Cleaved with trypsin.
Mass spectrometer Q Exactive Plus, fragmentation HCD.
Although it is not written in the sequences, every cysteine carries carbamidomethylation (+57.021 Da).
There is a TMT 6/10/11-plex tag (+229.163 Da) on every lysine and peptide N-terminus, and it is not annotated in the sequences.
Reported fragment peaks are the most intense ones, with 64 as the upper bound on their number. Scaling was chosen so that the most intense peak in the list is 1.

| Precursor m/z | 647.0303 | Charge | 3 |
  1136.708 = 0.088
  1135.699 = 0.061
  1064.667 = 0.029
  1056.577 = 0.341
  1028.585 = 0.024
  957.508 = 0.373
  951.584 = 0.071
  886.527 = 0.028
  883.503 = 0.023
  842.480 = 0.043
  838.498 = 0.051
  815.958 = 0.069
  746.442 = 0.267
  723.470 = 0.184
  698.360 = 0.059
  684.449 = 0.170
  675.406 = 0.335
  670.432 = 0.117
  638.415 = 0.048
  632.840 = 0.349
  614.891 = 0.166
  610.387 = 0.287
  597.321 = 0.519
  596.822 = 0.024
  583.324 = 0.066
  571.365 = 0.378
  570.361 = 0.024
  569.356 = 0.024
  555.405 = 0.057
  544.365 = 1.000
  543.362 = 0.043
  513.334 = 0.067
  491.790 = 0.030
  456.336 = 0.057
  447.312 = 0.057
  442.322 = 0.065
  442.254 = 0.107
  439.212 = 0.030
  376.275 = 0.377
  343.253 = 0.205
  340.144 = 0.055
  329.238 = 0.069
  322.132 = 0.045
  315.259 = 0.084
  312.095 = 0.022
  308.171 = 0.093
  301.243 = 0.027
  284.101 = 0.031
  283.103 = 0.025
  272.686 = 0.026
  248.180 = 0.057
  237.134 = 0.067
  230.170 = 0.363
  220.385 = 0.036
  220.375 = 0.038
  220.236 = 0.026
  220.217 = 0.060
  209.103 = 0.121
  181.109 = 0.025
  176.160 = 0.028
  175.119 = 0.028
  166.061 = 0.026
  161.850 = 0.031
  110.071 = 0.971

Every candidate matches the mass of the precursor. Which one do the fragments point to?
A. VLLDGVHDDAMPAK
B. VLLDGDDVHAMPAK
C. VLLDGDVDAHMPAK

The answer is B.

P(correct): 99%
Marked peaks:
376.275	y1
447.312	y2
544.365	y3
272.686	y3(2+)
675.406	y4
746.442	y5
883.503	y6
442.254	y6(2+)
491.790	y7(2+)
329.238	b1
442.322	b2
555.405	b3
670.432	b4
842.480	b6
957.508	b7
1056.577	b8
597.321	b9(2+)
632.840	b10(2+)
698.360	b11(2+)
301.243	a1
1028.585	a8
181.109	HA-28 internal
209.103	HA internal
237.134	VH internal
308.171	VHA internal
340.144	HAM internal
439.212	VHAM internal
110.071	imm. H
230.170	tag ion
Another precursor seems to contribute: ILDLPHK [z=2] - b2 456.336, y2 513.334, b3 571.365, y3 610.387, b4 684.449, y4 723.470, y5 838.498, y6 951.584